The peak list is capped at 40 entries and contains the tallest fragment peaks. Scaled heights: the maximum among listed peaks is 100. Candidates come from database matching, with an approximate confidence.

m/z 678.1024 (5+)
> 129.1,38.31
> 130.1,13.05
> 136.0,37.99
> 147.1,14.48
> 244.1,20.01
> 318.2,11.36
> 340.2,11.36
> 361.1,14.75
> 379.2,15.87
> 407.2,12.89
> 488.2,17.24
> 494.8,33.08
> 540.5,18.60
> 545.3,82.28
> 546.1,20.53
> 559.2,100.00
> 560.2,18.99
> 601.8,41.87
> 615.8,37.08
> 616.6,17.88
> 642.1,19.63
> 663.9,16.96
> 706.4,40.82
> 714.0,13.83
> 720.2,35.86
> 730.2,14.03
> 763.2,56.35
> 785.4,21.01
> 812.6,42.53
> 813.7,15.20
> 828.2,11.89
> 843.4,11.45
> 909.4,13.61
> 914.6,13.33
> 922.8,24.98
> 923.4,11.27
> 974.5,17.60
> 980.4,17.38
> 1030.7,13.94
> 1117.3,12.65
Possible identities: {"SGNADVYENEIPGGQYTNLHFQAHSMGLGNK + a calcium ion in place of two protons (+37.947 Da) (site open)": "40%"}
Peak assignments: 129.1 [y1-H2O], 136.0 [immonium Y], 147.1 [y1], 244.1 [y2-NH3], 318.2 [y3], 488.2 [y5], 494.8 [b9++], 559.2 [b10++], 615.8 [b11++], 663.9 [y12++], 706.4 [y7], 785.4 [b15++], 828.2 [y15++], 843.4 [y8], 909.4 [y16++], 914.6 [y9], 923.4 [b25+++], 974.5 [b18++], 1030.7 [y19++], 1117.3 [b10]

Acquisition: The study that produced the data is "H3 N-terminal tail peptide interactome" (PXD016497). The sample was prepared from Xenopus laevis. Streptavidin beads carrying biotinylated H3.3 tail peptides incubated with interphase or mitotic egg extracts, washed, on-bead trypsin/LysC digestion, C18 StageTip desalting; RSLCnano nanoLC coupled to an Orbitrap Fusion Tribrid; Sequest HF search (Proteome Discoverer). Experimental condition: material: egg extract; extract: biotinylated H3.3 N-terminal tail peptide pull-down, streptavidin beads. Enzyme: trypsin. The spectra were recorded with HCD fragmentation. Low-resolution MS/MS; allow 0.5 m/z on fragment masses.